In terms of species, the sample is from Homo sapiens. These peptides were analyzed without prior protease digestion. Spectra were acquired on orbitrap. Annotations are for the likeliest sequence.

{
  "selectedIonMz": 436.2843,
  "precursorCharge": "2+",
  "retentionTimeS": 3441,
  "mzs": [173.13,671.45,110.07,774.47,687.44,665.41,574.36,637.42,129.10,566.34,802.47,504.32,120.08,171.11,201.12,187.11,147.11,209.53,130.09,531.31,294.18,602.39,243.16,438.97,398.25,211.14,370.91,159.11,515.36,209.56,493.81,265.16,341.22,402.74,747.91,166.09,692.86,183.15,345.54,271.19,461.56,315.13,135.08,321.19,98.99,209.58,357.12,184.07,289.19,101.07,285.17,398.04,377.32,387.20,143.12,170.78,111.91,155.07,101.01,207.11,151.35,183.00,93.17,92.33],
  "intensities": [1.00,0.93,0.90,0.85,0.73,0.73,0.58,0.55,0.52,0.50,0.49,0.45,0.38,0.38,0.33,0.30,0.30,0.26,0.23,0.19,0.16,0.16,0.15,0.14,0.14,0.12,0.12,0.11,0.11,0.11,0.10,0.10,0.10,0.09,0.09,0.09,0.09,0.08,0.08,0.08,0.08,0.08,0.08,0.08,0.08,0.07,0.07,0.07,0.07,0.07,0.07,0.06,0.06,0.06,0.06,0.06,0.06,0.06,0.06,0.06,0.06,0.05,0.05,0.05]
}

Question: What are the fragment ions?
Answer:
- y1-H2O, 129.10
- y1-NH3, 130.09
- y1, 147.11
- a2, 173.13
- b2, 201.12
- y3, 289.19
- y5, 515.36
- y7, 671.45

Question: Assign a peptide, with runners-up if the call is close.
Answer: TVGVLLAAK
Estimated probability: 95%

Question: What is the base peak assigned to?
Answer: m/z 173.13 is assigned as a2, that is, the first 2 residues (TV), charge 1+, minus CO.